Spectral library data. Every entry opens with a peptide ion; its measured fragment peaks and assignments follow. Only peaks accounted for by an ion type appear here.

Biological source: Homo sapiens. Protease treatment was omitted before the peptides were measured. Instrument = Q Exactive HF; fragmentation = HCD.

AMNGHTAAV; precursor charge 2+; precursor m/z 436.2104
(754.332; 7) b8
(683.295; 12) b7
(669.335; 15) y7
(665.283; 9) b7-H2O
(498.271; 6) y5
(410.180; 11) internal NGHT
(309.131; 14) internal NGH
(239.114; 6) internal HT
(203.086; 23) b2
(195.088; 9) internal GH
(189.124; 27) y2
(175.091; 100) a2
(173.093; 16) internal TA
(145.098; 20) internal TA-CO
(118.087; 73) y1
(110.072; 27) imm H
(104.054; 23) imm M
(87.056; 6) imm N
(74.061; 15) imm T
(72.082; 79) imm V
Certainty: 0.99

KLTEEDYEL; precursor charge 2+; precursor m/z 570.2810
(1008.454; 8) b8
(879.411; 14) b7
(861.407; 4) b7-H2O
(851.419; 5) a7
(716.350; 25) b6
(601.324; 6) b5
(293.114; 7) internal YE
(243.135; 29) y2-H2O
(242.187; 4) b2
(136.076; 63) imm Y
(132.103; 85) y1
(102.056; 50) imm E
(86.097; 100) imm L/I
(84.082; 55) imm K-NH3
(84.045; 32) imm E-H2O
Certainty: 0.99

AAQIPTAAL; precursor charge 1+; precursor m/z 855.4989
(653.364; 8) b7
(635.355; 6) b7-H2O
(585.364; 6) y6
(472.278; 85) y5
(454.268; 8) y5-H2O
(384.225; 15) b4
(356.230; 9) a4
(341.183; 46) internal PTAA
(313.188; 10) internal AQI
(274.177; 7) y3
(271.141; 100) b3
(270.146; 22) internal PTA
(252.135; 14) internal PTA-H2O
(143.082; 16) b2
(101.072; 49) imm Q
(86.097; 11) imm L/I
(84.045; 6) imm Q-NH3
(70.066; 29) imm P
Certainty: 0.99

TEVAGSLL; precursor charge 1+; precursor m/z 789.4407
(640.331; 8) b7-H2O
(545.257; 9) b6
(527.248; 17) b6-H2O
(440.215; 14) b5-H2O
(401.204; 17) b4
(373.210; 8) a4
(371.230; 7) y4-H2O
(330.167; 75) b3
(329.183; 19) internal AGSL
(315.167; 9) internal VAGS
(258.145; 9) internal GSL
(245.187; 14) y2
(240.135; 17) internal GSL-H2O
(231.098; 100) b2
(228.135; 8) internal VAG
(216.099; 11) internal AGS
(203.103; 13) a2
(201.124; 17) internal SL
(171.113; 10) internal VA
(86.097; 43) imm L/I
(84.045; 7) imm E-H2O
(74.061; 8) a1
(72.082; 23) imm V
Certainty: 0.99

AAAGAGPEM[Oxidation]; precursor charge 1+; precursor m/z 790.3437
(648.266; 9) y7
(607.286; 4) b8-H2O
(577.231; 19) y6
(520.210; 14) y5
(449.172; 90) y4
(431.161; 7) y4-H2O
(399.200; 6) b6
(392.150; 100) y3
(385.173; 8) y4-CH4SO
(381.191; 6) b6-H2O
(374.140; 11) y3-H2O
(371.205; 5) a6
(355.163; 8) internal AGPE
(342.178; 5) b5
(328.152; 6) y3-CH4SO
(314.183; 7) a5
(295.097; 8) y2
(284.125; 22) internal GPE
(283.141; 6) internal GAGP
(277.086; 20) y2-H2O
(271.141; 10) b4
(227.103; 21) internal PE
(226.119; 5) internal AGP
(200.104; 5) internal AAG
(199.109; 5) internal PE-CO
(166.054; 15) y1
(155.082; 14) internal GP
(127.087; 4) internal GP-CO
(70.066; 11) imm P
Certainty: 0.99

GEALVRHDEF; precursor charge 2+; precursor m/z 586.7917
(986.508; 26) y8
(915.472; 22) y7
(802.387; 37) y6
(504.250; 30) b9 2+
(493.758; 24) y8 2+
(439.729; 30) b8 2+
(258.110; 71) b3
(187.072; 100) b2
(159.077; 56) a2
(120.081; 37) imm F
(110.072; 48) imm H
(102.056; 24) imm E
(86.097; 94) imm L/I
Certainty: 0.99